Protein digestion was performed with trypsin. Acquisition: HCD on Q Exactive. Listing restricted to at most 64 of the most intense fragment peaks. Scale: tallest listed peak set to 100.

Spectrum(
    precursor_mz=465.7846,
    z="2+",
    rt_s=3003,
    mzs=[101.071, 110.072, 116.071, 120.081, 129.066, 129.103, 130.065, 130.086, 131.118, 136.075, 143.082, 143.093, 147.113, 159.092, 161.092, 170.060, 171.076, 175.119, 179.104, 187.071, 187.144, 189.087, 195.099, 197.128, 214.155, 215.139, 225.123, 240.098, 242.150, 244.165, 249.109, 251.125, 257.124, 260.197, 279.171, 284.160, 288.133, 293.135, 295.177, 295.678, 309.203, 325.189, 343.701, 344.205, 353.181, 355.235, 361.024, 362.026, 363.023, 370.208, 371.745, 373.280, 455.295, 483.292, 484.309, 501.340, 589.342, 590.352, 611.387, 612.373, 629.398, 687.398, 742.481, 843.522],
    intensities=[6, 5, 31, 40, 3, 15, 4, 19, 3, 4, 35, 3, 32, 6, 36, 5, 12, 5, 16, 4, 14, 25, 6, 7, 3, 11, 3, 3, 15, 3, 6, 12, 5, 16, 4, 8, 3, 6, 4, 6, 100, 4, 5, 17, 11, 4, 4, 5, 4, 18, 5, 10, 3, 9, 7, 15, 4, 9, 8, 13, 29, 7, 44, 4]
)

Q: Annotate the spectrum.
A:
101.07  imm(Q)
129.10  y1-H2O
130.09  y1-NH3
147.11  y1
161.09  a2
171.08  b2-H2O
189.09  b2
260.20  y2
284.16  b3-H2O
355.24  QLL internal
370.21  LQQ internal
371.75  y6²⁺
373.28  y3
483.29  LQQL internal
484.31  y4-NH3
501.34  y4
612.37  y5-NH3
629.40  y5
742.48  y6
843.52  y7

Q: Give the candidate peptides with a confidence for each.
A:
#1 STLQQLLK - 0.99

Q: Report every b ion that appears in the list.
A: b2.